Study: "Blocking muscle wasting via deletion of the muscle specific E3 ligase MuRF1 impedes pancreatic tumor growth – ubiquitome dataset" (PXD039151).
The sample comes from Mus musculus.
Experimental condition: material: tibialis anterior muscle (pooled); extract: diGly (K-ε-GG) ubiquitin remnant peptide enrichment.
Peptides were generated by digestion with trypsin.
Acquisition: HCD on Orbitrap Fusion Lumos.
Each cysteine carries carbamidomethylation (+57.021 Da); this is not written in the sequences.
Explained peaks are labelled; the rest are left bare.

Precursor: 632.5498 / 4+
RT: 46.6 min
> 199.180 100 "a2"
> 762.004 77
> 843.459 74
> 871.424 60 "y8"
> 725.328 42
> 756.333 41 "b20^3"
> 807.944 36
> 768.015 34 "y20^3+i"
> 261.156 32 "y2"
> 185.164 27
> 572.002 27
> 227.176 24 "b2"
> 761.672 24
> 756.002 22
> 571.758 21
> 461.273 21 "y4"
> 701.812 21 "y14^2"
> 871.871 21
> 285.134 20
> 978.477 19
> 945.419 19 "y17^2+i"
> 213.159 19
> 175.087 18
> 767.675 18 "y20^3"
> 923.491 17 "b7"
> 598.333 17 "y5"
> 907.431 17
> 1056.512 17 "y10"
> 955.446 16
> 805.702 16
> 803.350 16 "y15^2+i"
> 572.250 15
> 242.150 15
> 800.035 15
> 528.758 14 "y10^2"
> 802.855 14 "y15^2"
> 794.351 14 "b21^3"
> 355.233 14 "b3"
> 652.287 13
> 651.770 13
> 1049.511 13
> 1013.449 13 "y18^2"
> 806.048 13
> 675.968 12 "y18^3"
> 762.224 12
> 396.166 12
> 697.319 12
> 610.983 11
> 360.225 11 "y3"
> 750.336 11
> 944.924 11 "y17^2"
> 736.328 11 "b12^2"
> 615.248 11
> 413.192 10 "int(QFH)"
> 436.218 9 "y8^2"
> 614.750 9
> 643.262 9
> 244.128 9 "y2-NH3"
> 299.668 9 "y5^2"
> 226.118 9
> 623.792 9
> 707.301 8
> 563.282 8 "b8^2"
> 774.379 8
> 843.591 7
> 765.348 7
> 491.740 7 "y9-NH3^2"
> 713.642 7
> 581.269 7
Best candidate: LIQFHFHW[+15.9949]GSSDGQGSEHTVNK [90%]
Calculated mass: 2526.1676 Da | Mass error: +1.0 ppm | Matched intensity: 45% | Bonds covered: 13 of 21 | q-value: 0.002 | Precursor neutral mass: 2526.170 Da | Residues the ladder does not order: F6-H7, G9-D12, G13-Q14, G15-E17